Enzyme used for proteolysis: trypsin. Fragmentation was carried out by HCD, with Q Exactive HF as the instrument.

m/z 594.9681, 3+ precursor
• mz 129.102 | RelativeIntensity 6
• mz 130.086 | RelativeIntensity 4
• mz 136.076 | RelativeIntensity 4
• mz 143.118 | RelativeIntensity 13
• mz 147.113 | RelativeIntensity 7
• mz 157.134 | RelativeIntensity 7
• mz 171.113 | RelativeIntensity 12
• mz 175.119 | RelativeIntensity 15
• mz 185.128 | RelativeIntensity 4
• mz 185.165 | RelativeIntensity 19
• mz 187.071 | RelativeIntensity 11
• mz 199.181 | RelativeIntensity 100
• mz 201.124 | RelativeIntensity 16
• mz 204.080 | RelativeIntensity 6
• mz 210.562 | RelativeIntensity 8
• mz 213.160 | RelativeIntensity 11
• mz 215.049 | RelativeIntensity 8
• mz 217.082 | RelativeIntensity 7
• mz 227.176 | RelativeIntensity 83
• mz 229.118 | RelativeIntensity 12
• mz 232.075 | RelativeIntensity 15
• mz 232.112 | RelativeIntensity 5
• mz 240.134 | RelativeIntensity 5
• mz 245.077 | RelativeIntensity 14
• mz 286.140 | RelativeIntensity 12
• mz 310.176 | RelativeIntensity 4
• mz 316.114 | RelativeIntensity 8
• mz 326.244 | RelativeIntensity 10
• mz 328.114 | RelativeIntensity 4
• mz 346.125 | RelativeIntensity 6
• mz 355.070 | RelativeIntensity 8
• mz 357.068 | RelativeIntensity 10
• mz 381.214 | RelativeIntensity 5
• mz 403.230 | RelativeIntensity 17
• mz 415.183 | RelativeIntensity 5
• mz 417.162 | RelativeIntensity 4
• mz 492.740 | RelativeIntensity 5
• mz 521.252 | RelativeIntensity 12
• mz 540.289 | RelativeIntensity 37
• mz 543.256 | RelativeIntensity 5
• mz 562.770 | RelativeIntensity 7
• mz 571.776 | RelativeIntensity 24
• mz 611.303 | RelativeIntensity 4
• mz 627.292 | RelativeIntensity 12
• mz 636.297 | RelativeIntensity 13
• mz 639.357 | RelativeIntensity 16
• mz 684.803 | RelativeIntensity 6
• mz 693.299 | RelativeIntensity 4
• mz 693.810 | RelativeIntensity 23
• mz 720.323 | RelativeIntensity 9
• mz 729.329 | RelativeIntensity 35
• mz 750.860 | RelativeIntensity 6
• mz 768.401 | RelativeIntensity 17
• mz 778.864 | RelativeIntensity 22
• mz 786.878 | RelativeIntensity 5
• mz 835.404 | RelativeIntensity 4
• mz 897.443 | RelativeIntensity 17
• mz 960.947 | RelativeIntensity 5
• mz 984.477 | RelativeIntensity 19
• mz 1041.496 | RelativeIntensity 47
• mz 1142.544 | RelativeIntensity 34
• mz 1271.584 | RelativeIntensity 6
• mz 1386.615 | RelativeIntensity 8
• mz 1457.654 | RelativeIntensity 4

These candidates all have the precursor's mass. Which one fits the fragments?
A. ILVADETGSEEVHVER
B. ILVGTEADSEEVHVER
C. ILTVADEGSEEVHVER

Chosen: A (ILVADETGSEEVHVER). For the b and y ions, the match counts are 22 for A, 14 for B and 13 for C.

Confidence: firm
Peaks accounted for:
mz,ion
175.119,y1
403.230,y3
540.289,y4
639.357,y5
768.401,y6
897.443,y7
984.477,y8
492.740,y8(2+)
1041.496,y9
521.252,y9(2+)
1142.544,y10
571.776,y10(2+)
1271.584,y11
636.297,y11(2+)
1386.615,y12
693.810,y12(2+)
1457.654,y13
729.329,y13(2+)
778.864,y14(2+)
835.404,y15(2+)
227.176,b2
326.244,b3
562.770,y10-18(2+)
627.292,y11-18(2+)
684.803,y12-18(2+)
720.323,y13-18(2+)
199.181,a2
143.118,int(VA-28)
171.113,int(VA)
185.165,int(LV-28)
187.071,int(AD)
201.124,int(EV-28)
213.160,int(LV)
217.082,int(SE)
229.118,int(EV)
245.077,int(DE)
286.140,int(VAD)
316.114,int(ADE)
328.114,int(DET-18)
346.125,int(DET)
415.183,int(VADE)
417.162,int(ADET)